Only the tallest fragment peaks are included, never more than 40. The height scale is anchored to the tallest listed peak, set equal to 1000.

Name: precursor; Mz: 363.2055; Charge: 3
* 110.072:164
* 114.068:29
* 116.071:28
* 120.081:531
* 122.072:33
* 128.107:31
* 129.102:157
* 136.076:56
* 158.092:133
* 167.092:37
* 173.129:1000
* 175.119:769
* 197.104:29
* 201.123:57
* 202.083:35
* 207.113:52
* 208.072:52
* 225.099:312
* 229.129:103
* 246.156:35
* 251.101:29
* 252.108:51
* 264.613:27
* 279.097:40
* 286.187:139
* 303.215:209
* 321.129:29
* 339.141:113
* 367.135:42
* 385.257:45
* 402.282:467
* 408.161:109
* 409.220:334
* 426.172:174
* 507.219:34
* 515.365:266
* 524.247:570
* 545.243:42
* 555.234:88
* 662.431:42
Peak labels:
imm. H: 110.072
imm. F: 120.081
y1-17: 158.092
y1: 175.119
a2: 197.104
int NS: 202.083
b2: 225.099
int HN: 252.108
y2-17: 286.187
y2: 303.215
b3-18: 321.129
b3: 339.141
y3-17: 385.257
y3: 402.282
b4-18: 408.161
b4: 426.172
y4: 515.365
b5-18: 555.234
y5: 662.431
Proposed peptides:
#1 SHNSFLVKR 0.99
Monoisotopic mass: 1086.5934 Da | Error: +1.1 ppm | Matched intensity: 57% | Cleavages seen: 7 of 8 | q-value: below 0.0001 | Protein: Ribosomal eL28/Mak16 domain-containing protein (NCU06210, Q7SBB3) | Organism: Neurospora crassa | Neutral mass: 1086.595 Da

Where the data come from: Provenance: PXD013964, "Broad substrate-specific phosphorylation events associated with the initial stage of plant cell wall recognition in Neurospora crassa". Material from Neurospora crassa was analysed. Sample conditions: strain: FGSC 2489; genotype: wild type; medium: Vogel's salts, pre-grown on 2% sucrose; treatment: D-galacturonic acid + L-rhamnose; dose: 1 mM each; time: 2 minute. Protein cleavage by trypsin. These spectra were measured on Q Exactive.